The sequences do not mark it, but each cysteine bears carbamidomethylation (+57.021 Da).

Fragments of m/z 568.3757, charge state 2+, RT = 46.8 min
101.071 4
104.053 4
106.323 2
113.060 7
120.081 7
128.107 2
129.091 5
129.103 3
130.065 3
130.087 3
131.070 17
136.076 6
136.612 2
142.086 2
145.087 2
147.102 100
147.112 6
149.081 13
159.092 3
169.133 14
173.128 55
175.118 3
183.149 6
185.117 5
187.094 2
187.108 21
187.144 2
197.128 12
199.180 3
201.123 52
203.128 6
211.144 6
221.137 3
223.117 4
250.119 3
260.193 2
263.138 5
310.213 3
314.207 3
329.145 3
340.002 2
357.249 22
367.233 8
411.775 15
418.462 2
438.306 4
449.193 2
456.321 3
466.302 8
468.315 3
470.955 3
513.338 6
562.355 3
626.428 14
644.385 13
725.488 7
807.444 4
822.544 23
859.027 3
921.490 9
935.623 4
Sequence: TVLPVIGVPIK
Match confidence: confident, 99%
Modified residues: none
Error: -0.7 ppm
Bonds covered: 9 of 10
Measured neutral mass: 1134.737 Da
Residues whose order the peaks leave open: T1-V2
Ion assignments: {"y1-H2O": 129.103, "y1-NH3": 130.087, "y1": 147.112, "a2": 173.128, "b2": 201.123, "y2": 260.193, "internal VLP": 310.213, "b3": 314.207, "y3": 357.249, "internal PVIG": 367.233, "y8++": 411.775, "y4-H2O": 438.306, "y4": 456.321, "internal PVIGV": 466.302, "y9++": 468.315, "y5": 513.338, "y6": 626.428, "y7": 725.488, "y8": 822.544, "y9": 935.623}

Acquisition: The digesting enzyme was trypsin. Precursors were fragmented using HCD; instrument: Q Exactive HF.